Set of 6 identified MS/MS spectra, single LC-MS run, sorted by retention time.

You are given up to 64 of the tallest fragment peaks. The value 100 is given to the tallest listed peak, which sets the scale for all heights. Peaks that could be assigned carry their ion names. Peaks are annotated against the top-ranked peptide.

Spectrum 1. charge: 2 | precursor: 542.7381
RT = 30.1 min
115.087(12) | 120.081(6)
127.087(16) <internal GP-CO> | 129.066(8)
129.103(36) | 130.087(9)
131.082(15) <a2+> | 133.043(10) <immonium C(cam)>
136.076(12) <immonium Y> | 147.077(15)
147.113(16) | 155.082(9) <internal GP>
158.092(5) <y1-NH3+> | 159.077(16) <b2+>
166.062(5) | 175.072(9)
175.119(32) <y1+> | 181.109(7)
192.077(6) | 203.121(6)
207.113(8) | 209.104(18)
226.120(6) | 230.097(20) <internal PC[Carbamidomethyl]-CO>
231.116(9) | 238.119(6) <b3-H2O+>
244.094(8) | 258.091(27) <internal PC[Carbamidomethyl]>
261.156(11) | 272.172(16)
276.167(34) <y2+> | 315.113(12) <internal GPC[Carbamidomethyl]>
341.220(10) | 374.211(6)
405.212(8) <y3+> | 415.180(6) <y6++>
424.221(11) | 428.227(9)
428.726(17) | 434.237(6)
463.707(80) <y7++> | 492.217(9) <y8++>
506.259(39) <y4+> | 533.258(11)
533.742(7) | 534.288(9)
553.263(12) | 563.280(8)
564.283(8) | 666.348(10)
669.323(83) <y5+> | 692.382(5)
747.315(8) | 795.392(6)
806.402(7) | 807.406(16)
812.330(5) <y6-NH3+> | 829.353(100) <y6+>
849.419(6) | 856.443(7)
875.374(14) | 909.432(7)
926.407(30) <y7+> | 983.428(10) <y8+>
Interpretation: TGPC[Carbamidomethyl]YTETR
Confidence in the match: 90%
Other contenders: none

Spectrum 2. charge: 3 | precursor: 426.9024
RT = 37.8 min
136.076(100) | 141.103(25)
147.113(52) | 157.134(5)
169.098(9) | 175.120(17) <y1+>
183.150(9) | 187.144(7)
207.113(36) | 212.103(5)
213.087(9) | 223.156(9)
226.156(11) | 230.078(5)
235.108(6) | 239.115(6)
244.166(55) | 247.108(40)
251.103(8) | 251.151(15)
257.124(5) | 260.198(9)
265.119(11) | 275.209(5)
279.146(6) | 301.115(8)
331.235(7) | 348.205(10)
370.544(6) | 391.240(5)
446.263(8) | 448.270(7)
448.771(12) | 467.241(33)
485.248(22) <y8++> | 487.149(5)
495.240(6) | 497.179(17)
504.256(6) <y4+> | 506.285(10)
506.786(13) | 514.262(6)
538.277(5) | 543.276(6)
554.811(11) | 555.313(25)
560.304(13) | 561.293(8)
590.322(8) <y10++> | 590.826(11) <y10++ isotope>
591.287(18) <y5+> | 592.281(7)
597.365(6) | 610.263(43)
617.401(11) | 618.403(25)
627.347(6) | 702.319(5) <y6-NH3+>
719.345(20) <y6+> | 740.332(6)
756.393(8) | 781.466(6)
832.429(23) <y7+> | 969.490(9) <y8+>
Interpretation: VPIHLQSSQNR
Confidence in the match: 90%
Other contenders: none

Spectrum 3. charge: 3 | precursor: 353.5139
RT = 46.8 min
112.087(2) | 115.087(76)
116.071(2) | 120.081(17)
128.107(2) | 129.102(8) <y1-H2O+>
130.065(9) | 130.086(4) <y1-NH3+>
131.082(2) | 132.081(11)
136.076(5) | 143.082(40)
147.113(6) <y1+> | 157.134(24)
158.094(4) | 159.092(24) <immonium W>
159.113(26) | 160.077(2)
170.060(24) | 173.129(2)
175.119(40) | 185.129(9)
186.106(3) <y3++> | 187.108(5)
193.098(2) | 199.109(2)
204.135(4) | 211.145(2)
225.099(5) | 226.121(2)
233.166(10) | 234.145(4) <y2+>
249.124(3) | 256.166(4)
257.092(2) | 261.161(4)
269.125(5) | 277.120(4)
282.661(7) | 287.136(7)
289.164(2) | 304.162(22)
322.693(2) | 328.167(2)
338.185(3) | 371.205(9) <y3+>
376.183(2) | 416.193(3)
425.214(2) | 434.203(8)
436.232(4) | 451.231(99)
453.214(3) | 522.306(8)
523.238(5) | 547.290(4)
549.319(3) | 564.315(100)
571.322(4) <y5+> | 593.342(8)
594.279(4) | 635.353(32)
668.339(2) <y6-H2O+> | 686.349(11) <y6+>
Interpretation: WSVDSIHSK
Confidence in the match: 90%
Other contenders: none

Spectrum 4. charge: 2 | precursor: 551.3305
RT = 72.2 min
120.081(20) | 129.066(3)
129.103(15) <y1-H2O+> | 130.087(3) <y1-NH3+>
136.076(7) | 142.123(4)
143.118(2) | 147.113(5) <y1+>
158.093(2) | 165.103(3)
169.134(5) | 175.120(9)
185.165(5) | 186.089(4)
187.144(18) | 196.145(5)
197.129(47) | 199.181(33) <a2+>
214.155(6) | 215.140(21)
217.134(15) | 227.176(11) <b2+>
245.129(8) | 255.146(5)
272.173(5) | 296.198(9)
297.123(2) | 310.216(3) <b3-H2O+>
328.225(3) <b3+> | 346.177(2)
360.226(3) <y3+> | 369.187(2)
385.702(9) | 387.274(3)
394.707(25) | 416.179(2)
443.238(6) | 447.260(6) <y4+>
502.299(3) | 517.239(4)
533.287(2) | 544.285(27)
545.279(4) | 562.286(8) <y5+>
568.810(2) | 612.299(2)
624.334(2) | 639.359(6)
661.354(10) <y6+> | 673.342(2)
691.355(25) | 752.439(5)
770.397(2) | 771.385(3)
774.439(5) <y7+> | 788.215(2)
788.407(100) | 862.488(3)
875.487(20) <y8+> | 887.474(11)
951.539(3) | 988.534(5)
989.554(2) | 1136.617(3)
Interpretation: LITLVDSNVK
Confidence in the match: 99%
Other contenders: none
Likely also present: QIFQGQAQIHDVLR, charge 3, m/z 551.63; its peaks: y1+ 175.120, y3+ 387.274, y4+ 502.299, y5+ 639.359, y8+ 951.539, y10+ 1136.617

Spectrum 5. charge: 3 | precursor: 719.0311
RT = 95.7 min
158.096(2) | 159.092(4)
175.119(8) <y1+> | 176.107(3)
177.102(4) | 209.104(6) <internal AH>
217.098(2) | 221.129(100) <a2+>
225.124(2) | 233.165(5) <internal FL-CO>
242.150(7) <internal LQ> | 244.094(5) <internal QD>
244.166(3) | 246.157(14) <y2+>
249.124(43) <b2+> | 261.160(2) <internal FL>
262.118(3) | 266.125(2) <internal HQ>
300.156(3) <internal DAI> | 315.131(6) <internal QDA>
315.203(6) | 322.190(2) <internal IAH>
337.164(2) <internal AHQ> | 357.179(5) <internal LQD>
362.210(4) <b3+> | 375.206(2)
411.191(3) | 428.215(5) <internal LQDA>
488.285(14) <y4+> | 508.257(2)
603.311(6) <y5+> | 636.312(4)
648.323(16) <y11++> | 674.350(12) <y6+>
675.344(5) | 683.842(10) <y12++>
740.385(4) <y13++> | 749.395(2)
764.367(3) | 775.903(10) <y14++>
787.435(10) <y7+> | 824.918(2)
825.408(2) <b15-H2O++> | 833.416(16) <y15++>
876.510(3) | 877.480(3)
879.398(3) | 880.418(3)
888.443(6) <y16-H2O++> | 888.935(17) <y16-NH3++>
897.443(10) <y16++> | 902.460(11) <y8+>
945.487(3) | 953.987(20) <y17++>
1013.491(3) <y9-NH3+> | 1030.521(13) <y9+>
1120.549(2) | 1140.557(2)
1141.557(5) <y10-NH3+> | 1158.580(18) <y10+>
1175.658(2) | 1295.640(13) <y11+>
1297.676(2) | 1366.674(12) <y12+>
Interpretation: TFLQDAIAHQQDIADLEAR
Confidence in the match: 99%
Other contenders: none

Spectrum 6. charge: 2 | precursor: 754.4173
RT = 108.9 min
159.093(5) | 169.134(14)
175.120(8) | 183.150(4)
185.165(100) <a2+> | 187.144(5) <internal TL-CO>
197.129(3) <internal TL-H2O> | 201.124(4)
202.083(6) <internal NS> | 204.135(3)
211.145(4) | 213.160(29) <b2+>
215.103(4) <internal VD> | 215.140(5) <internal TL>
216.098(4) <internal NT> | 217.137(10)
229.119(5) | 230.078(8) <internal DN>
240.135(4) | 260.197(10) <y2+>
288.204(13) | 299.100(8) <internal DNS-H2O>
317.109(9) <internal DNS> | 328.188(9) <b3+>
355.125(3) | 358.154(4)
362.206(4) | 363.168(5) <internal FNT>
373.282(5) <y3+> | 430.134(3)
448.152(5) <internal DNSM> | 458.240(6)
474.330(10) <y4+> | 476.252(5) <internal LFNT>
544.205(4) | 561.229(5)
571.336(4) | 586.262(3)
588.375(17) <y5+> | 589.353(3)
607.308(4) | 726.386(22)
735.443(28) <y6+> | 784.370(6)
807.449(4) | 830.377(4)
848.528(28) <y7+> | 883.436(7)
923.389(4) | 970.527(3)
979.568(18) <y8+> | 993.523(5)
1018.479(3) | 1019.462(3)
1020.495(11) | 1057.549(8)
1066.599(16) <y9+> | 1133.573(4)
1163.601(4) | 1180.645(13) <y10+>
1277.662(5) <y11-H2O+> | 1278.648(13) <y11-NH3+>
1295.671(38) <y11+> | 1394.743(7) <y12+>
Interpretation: IVDNSMLFNTLLK
Confidence in the match: 99%
Other contenders: none

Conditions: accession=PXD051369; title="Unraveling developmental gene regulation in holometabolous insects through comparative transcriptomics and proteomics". Sampled organism(s): Bombyx mori. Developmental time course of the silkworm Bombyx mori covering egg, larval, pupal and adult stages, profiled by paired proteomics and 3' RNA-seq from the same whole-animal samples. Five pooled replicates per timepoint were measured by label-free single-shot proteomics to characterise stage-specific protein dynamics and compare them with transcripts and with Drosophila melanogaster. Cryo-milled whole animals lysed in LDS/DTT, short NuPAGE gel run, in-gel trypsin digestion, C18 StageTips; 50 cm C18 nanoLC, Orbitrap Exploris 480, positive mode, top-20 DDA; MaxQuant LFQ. Proteolysis was carried out with trypsin. Acquired on Orbitrap Exploris 480 with HCD.